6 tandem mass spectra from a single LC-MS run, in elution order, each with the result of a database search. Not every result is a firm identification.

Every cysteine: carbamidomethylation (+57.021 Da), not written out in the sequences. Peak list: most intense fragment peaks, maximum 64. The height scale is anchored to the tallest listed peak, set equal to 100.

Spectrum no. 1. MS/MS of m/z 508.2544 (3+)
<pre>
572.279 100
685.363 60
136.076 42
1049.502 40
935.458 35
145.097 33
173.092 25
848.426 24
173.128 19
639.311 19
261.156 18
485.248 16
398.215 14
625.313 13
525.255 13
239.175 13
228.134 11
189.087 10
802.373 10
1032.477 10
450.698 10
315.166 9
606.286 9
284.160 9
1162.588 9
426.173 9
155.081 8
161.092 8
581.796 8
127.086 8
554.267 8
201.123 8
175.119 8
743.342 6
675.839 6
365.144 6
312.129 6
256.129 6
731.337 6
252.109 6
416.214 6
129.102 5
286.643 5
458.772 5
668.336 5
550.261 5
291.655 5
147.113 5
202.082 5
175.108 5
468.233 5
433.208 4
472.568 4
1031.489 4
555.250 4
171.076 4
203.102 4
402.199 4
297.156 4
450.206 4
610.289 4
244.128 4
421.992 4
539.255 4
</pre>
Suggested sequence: ATTSLNSYISSHNK
ID confidence: 99%
Modifications: none
Share of listed intensity explained: 82%
Cleavages seen: 12 of 13
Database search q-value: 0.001
Stretches of unproven order: A1-T2
Assigned peaks: 147.113 -> y1, 261.156 -> y2, 398.215 -> y3, 485.248 -> y4, 572.279 -> y5, 286.643 -> y5 2+, 685.363 -> y6, 848.426 -> y7, 935.458 -> y8, 468.233 -> y8 2+, 1049.502 -> y9, 525.255 -> y9 2+, 1162.588 -> y10, 581.796 -> y10 2+, 625.313 -> y11 2+, 675.839 -> y12 2+, 173.092 -> b2, 129.102 -> y1-H2O, 244.128 -> y2-NH3, 554.267 -> y5-H2O, 555.250 -> y5-NH3, 668.336 -> y6-NH3, 1031.489 -> y9-H2O, 1032.477 -> y9-NH3, 155.081 -> b2-H2O, 256.129 -> b3-H2O, 145.097 -> a2, 161.092 -> int TS-CO, 171.076 -> int TS-H2O, 173.128 -> int SL-CO, 175.108 -> int TT-CO, 189.087 -> int TS, 201.123 -> int SL, 202.082 -> int NS, 203.102 -> int TT, 228.134 -> int LN, 252.109 -> int HN, 297.156 -> int SLN-H2O, 312.129 -> int SSH, 315.166 -> int SLN, 365.144 -> int NSY, 402.199 -> int SLNS, 416.214 -> int TSLN, 426.173 -> int SSHN, 136.076 -> Y immonium

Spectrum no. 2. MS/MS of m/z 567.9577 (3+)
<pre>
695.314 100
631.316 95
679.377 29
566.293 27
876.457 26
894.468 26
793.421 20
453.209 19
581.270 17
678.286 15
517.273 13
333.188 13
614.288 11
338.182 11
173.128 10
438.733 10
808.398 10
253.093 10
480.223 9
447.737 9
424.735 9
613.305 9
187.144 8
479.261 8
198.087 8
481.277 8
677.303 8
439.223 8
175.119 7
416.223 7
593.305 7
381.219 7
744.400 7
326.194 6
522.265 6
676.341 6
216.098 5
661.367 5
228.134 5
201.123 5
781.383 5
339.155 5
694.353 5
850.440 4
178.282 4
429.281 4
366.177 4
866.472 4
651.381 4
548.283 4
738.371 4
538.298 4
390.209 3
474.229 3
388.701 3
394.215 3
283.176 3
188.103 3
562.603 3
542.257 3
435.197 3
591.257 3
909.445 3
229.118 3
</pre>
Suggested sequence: TVHDLLNTINTM[Oxidation]SAR
ID confidence: 99%
Modifications: oxidation on M12
Share of listed intensity explained: 83%
Cleavages seen: 12 of 14
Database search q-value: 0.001
Stretches of unproven order: T1-V2, S13-A14
Assigned peaks: 175.119 -> y1, 333.188 -> y3, 480.223 -> y4, 581.270 -> y5, 695.314 -> y6, 808.398 -> y7, 909.445 -> y8, 201.123 -> b2, 338.182 -> b3, 453.209 -> b4, 566.293 -> b5, 679.377 -> b6, 793.421 -> b7, 894.468 -> b8, 447.737 -> b8 2+, 416.223 -> y4-CH4SO, 517.273 -> y5-CH4SO, 631.316 -> y6-CH4SO, 677.303 -> y6-H2O, 678.286 -> y6-NH3, 339.155 -> y6-H2O 2+, 744.400 -> y7-CH4SO, 435.197 -> b4-H2O, 548.283 -> b5-H2O, 661.367 -> b6-H2O, 388.701 -> b7-NH3 2+, 876.457 -> b8-H2O, 438.733 -> b8-H2O 2+, 439.223 -> b8-NH3 2+, 676.341 -> b12-H2O 2+, 173.128 -> a2, 538.298 -> a5, 651.381 -> a6, 866.472 -> a8, 188.103 -> int NT-CO, 198.087 -> int NT-H2O, 216.098 -> int NT, 228.134 -> int LN, 229.118 -> int DL, 253.093 -> int HD, 366.177 -> int HDL, 479.261 -> int HDLL

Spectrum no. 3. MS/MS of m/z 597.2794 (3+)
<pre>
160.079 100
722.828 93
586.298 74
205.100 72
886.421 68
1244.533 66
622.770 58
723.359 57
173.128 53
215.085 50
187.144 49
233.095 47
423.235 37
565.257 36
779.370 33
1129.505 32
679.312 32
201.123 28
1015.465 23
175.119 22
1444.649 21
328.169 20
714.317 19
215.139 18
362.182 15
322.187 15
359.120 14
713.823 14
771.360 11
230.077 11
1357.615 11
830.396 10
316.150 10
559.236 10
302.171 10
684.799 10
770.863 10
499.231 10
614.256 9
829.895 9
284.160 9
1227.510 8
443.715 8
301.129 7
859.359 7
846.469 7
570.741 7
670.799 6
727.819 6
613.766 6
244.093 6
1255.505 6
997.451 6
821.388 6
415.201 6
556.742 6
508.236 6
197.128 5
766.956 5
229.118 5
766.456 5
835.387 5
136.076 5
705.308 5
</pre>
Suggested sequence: MTLSIDNEYHYTFR
ID confidence: 99%
Modifications: none
Share of listed intensity explained: 88%
Cleavages seen: 13 of 13
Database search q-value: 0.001
Stretches of unproven order: none
Assigned peaks: 175.119 -> y1, 322.187 -> y2, 423.235 -> y3, 586.298 -> y4, 723.359 -> y5, 362.182 -> y5 2+, 886.421 -> y6, 443.715 -> y6 2+, 1015.465 -> y7, 508.236 -> y7 2+, 1129.505 -> y8, 565.257 -> y8 2+, 1244.533 -> y9, 622.770 -> y9 2+, 1357.615 -> y10, 679.312 -> y10 2+, 1444.649 -> y11, 722.828 -> y11 2+, 779.370 -> y12 2+, 829.895 -> y13 2+, 233.095 -> b2, 997.451 -> y7-H2O, 499.231 -> y7-H2O 2+, 556.742 -> y8-NH3 2+, 1227.510 -> y9-NH3, 613.766 -> y9-H2O 2+, 614.256 -> y9-NH3 2+, 670.799 -> y10-NH3 2+, 713.823 -> y11-H2O 2+, 714.317 -> y11-NH3 2+, 770.863 -> y12-NH3 2+, 821.388 -> y13-NH3 2+, 215.085 -> b2-H2O, 328.169 -> b3-H2O, 415.201 -> b4-H2O, 205.100 -> a2, 173.128 -> int LS-CO, 187.144 -> int TL-CO, 197.128 -> int TL-H2O, 201.123 -> int LS, 215.139 -> int TL, 229.118 -> int ID, 230.077 -> int DN, 244.093 -> int NE, 284.160 -> int TLS-H2O, 301.129 -> int YH, 302.171 -> int TLS, 316.150 -> int SID, 359.120 -> int DNE, 136.076 -> Y immonium, 771.360 -> y12-NH3 2+ isotope, 830.396 -> y13 2+ isotope

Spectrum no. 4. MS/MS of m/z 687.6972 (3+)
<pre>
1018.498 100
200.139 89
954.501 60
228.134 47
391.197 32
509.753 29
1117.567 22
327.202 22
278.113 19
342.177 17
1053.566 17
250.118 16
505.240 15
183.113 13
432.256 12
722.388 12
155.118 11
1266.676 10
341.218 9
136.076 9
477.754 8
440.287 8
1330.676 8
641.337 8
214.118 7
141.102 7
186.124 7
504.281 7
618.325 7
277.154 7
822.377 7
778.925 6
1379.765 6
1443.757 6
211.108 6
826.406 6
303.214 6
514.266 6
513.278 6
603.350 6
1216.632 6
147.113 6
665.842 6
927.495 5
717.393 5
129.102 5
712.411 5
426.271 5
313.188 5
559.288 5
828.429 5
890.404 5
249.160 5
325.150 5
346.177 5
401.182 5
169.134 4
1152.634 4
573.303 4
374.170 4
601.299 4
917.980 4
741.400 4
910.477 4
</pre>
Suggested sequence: NINYILNVVPVM[Oxidation]QDERK
ID confidence: 99%
Modifications: oxidation on M12
Share of listed intensity explained: 86%
Cleavages seen: 12 of 16
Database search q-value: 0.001
Stretches of unproven order: N1-I2, P10-V11, M12-D14
Assigned peaks: 147.113 -> y1, 303.214 -> y2, 432.256 -> y3, 822.377 -> y6, 1018.498 -> y8, 509.753 -> y8 2+, 1117.567 -> y9, 559.288 -> y9 2+, 1216.632 -> y10, 1330.676 -> y11, 665.842 -> y11 2+, 1443.757 -> y12, 722.388 -> y12 2+, 778.925 -> y13 2+, 228.134 -> b2, 342.177 -> b3, 505.240 -> b4, 618.325 -> b5, 129.102 -> y1-H2O, 954.501 -> y8-CH4SO, 477.754 -> y8-CH4SO 2+, 1053.566 -> y9-CH4SO, 1152.634 -> y10-CH4SO, 1266.676 -> y11-CH4SO, 1379.765 -> y12-CH4SO, 211.108 -> b2-NH3, 325.150 -> b3-NH3, 601.299 -> b5-NH3, 828.429 -> b7-NH3, 927.495 -> b8-NH3, 200.139 -> a2, 186.124 -> int NV-CO, 214.118 -> int NV, 249.160 -> int YI-CO, 250.118 -> int NY-CO, 277.154 -> int YI, 278.113 -> int NY, 313.188 -> int NVV, 327.202 -> int LNV, 341.218 -> int ILN, 391.197 -> int INY, 426.271 -> int LNVV, 440.287 -> int ILNV, 504.281 -> int INYI, 136.076 -> Y immonium

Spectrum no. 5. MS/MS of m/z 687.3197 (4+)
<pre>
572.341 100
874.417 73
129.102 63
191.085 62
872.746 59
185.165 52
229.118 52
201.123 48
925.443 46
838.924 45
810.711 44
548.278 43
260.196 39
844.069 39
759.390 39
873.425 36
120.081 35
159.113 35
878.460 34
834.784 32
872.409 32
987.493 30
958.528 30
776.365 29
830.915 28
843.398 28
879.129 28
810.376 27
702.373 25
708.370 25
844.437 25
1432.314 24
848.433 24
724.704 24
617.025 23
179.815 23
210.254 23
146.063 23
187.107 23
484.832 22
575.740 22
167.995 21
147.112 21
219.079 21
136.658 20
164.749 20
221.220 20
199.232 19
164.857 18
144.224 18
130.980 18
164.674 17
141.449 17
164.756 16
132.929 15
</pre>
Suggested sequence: MSVEDFDRLFEM[Oxidation]DKIDGPSEEIK
ID confidence: 85%
Could also be: M[Oxidation]SVEDFDRLFEMDKIDGPSEEIK, 5%
These differ only in where the modification sits.
Modifications: oxidation on M12
Share of listed intensity explained: 34%
Cleavages seen: 9 of 22
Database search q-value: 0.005
Stretches of unproven order: E4-K14, P18-E21
Assigned peaks (best match): 147.112 -> y1, 260.196 -> y2, 702.373 -> y6, 759.390 -> y7, 874.417 -> y8, 987.493 -> y9, 810.376 -> y20 3+, 843.398 -> y21 3+, 872.409 -> y22 3+, 219.079 -> b2, 129.102 -> y1-H2O, 191.085 -> a2, 120.081 -> F immonium, 810.711 -> y20 3+ isotope, 872.746 -> y22 3+ isotope

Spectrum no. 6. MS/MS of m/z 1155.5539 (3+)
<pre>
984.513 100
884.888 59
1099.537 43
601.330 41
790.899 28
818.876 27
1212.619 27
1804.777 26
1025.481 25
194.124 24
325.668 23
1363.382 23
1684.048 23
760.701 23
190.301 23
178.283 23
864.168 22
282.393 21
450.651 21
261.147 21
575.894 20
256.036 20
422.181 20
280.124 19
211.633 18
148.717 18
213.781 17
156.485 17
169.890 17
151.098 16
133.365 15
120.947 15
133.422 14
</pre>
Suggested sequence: TVEDNGM[Oxidation]LRFEVDNMIVCLIDPNTAPLSER
ID confidence: 40%
Could also be: TVEDNGMLRFEVDNM[Oxidation]IVCLIDPNTAPLSER, 20%
These differ only in where the modification sits.
Assigned peaks (best match): 601.330 -> y5, 984.513 -> y9, 1099.537 -> y10, 1212.619 -> y11, 818.876 -> b14 2+

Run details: Cleavage enzyme: trypsin. Acquired on Q Exactive.